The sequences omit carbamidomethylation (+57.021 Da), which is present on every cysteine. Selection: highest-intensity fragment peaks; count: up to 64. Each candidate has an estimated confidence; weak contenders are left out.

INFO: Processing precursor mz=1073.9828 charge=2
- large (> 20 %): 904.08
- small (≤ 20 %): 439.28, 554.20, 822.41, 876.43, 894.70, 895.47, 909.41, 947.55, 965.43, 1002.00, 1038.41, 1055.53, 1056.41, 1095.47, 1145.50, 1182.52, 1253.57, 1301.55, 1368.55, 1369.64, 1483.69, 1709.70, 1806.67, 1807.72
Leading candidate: GPVPPEDDASGSESFQSNAQK
Confidence in the match: good, 90%
Other candidates: -
PTMs: none; Formula: C89H135N25O37; Precursor mass error: +2.8 ppm; Bonds covered: 4 of 20
Fragment matches:
822.41 y7
909.41 y8
965.43 b10
1038.41 y9

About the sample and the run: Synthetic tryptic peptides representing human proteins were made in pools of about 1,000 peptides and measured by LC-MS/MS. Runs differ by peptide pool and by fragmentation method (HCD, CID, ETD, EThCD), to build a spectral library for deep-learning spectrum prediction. Conditions of this sample: run type: standard; material: synthetic tryptic peptide pool. Setup: Orbitrap Fusion ETD, CID. Fragment tolerance: 0.5 m/z. Origin: chemical peptide synthesis.